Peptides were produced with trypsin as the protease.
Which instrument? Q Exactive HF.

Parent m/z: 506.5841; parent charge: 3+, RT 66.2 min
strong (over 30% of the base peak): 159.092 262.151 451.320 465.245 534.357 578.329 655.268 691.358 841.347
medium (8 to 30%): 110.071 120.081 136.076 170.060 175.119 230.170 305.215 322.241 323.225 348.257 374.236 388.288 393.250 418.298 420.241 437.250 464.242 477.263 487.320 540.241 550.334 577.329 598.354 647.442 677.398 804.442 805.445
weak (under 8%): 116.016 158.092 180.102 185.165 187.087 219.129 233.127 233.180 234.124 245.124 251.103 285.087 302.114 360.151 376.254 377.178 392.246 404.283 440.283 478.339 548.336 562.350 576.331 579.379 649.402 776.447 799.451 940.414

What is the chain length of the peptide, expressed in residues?
9 residues long.

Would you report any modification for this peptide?
Yes. Modification list: a TMTpro tag on the N-terminus and carbamidomethylation on C1.

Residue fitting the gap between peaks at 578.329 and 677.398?
For a gap of 99.069, the match is valine (V), with residue mass 99.068.

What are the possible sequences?
#1 [+304.2071]-C[+57.0215]LVWDYDSR - 99%

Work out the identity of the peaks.
mz,ion
136.08,immonium Y
158.09,y1-NH3
159.09,immonium W
175.12,y1
245.12,y2-NH3
262.15,y2
302.11,int WD
305.22,whole tag
360.15,y3-NH3
377.18,y3
437.25,a1
465.25,b1
540.24,y4
550.33,a2
578.33,b2
649.40,a3
655.27,y5
677.40,b3
841.35,y6
940.41,y7

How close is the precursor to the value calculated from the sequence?
theoretical_mz=506.5841; error=0.0 ppm.

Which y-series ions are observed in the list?
y1, y2, y3, y4, y5, y6 and y7.

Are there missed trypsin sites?
No missed cleavages.

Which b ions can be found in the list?
b1, b2 and b3.